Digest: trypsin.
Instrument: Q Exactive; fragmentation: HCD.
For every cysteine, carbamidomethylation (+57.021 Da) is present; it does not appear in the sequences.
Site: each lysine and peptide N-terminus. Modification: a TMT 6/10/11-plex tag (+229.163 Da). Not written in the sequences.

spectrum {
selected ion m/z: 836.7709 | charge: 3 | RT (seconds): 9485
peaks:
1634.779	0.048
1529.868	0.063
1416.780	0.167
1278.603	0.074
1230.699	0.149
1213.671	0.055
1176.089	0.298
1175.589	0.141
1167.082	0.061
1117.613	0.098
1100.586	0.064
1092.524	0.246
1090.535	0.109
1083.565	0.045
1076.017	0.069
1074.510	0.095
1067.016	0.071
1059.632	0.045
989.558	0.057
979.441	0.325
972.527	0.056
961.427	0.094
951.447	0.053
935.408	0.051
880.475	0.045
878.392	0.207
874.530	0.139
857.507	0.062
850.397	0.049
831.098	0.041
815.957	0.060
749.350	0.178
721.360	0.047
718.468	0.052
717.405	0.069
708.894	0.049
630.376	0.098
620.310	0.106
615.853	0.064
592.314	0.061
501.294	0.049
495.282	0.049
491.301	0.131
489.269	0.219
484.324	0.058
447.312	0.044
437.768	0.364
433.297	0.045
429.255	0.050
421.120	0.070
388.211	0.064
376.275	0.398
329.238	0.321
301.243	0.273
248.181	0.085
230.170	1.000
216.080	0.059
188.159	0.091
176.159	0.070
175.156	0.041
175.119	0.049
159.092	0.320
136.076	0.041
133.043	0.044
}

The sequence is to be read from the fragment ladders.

Neutral mass 2507.291 Da (precursor m/z 836.7709, 3+).

For the y series, read from the C-terminus and start from water plus a proton (19.018):
y1 376.275: +357.257 = K(+229.16)
y2 491.301: +115.026 = D
y? 874.530: +383.229 = a gap that this step does not resolve
y? 989.558: +115.028 = D
y? 1117.613: +128.055 = Q
y? 1230.699: +113.086 = L/I
y? 1416.780: +186.081 = W
y? 1529.868: +113.088 = L/I
Whole peptide (MH+) minus the last y ion: 978.43 = a gap that this step does not resolve

b series (read from the N-terminus; start 1.007, a proton):
b1 329.238: +328.231 = V with the terminal +229.16
b2 489.269: +160.031 = C(+57.02)
b3 620.310: +131.041 = M
b4 749.350: +129.040 = E
b5 878.392: +129.042 = E
b6 979.441: +101.049 = T
b7 1092.524: +113.083 = L/I
b8 1278.603: +186.079 = W
b? 1634.779: +356.176 = a gap that this step does not resolve

Result: VCMEETLWLQD[383.229 Da]DK, incomplete where a mass is shown. Mass does not tell L from I, so L stands for either.

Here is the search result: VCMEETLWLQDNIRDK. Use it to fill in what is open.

- NIR: calculated 383.228, observed 383.229
Its calculated mass is 2507.292 Da, and the precursor gives 2507.291.

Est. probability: 99%
Marked peaks: {"y1": 376.275, "y2": 491.301, "y5": 874.530, "y5++": 437.768, "y6": 989.558, "y6++": 495.282, "y7": 1117.613, "y8": 1230.699, "y8++": 615.853, "y9": 1416.780, "y9++": 708.894, "y10": 1529.868, "y11++": 815.957, "y12++": 880.475, "y15++": 1090.535, "b1": 329.238, "b2": 489.269, "b3": 620.310, "b4": 749.350, "b5": 878.392, "b6": 979.441, "b7": 1092.524, "b8": 1278.603, "b11": 1634.779, "b15++": 1067.016, "y3-NH3": 630.376, "y5-NH3": 857.507, "y5-NH3++": 429.255, "y6-NH3": 972.527, "y7-NH3": 1100.586, "y8-NH3": 1213.671, "b6-H2O": 961.427, "b7-H2O": 1074.510, "a1": 301.243, "a3": 592.314, "a4": 721.360, "a5": 850.397, "a6": 951.447, "parent-NH3+++": 831.098, "int. CME": 421.120, "immonium C(cam)": 133.043, "immonium W": 159.092, "intact tag": 230.170}